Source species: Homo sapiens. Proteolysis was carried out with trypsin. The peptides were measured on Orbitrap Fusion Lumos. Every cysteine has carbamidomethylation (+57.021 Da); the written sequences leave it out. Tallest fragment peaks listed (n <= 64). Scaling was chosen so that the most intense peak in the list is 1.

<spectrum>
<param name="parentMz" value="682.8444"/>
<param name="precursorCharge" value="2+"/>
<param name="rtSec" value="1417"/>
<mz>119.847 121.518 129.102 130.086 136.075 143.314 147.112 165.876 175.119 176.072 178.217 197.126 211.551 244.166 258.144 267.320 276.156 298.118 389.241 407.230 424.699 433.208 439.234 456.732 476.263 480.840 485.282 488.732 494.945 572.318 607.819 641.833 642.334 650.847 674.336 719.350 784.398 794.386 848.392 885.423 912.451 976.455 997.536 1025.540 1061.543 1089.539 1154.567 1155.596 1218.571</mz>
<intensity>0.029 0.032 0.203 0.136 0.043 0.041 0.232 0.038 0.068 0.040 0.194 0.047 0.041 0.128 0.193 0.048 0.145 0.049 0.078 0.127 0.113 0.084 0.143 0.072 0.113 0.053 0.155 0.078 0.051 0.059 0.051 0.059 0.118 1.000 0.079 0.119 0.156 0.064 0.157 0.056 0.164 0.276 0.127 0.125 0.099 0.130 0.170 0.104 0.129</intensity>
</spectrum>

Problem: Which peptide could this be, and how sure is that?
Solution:
  RSQISM[Oxidation]EQLEK | 99%

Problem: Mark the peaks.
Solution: 129.102 [y1-H2O], 130.086 [y1-NH3], 147.112 [y1], 258.144 [y2-H2O], 276.156 [y2], 389.241 [y3], 424.699 [b7++], 485.282 [b4], 488.732 [b8++], 572.318 [b5], 650.847 [precursor-CH4SO++], 674.336 [precursor-NH3++], 719.350 [b6], 784.398 [b7-CH4SO], 848.392 [b7], 912.451 [b8-CH4SO], 976.455 [b8], 1025.540 [b9-CH4SO], 1061.543 [a9], 1089.539 [b9], 1218.571 [b10]

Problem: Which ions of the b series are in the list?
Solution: b4, b5, b6, b7, b8, b9 and b10.